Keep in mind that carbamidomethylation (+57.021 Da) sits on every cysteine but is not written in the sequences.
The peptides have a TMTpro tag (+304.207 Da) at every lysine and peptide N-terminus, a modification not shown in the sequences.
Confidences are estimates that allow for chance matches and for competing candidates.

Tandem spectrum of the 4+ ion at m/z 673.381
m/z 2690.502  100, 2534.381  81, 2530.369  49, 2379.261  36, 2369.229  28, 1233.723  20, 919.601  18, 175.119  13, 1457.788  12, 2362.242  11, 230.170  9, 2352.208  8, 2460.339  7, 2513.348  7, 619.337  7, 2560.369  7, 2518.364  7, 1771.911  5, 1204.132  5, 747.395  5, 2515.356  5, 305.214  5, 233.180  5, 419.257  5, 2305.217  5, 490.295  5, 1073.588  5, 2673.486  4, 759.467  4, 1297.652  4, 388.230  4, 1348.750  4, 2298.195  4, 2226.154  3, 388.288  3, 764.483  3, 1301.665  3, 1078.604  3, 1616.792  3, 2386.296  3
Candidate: NAEQYKDQADKVNVR - 99%
Molecular formula: C98[13C]21H195N27[15N]6O36
Calculated monoisotopic mass: 2689.4969 Da
Intensity explained: 39%
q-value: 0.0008
Protein match: Myosin-9 (MYH9, A0A9F2QYK1)
Protein positions: 1857-1871
Measured neutral mass: 2689.495 Da
Order taken from the database: Y5-K6, Q8-D10, K11-V12, N13-V14
Fragment ions:
m/z 2690.502: parent
m/z 1233.723: y(8)
m/z 919.601: y(5)
m/z 175.119: y(1)
m/z 1457.788: b(7)
m/z 619.337: b(3)
m/z 1771.911: b(10)
m/z 747.395: b(4)
m/z 305.214: intact tag
m/z 419.257: b(1)
m/z 490.295: b(2)
m/z 388.230: y(3)
m/z 1348.750: y(9)

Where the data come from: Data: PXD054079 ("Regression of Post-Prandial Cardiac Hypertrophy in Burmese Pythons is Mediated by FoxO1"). Sample: Python bivittatus. Enzyme used for proteolysis: trypsin. Acquisition instrument: Q Exactive HF-X. The peak lists were processed by MaxQuant, which moves fragments of known charge to their 1+ m/z.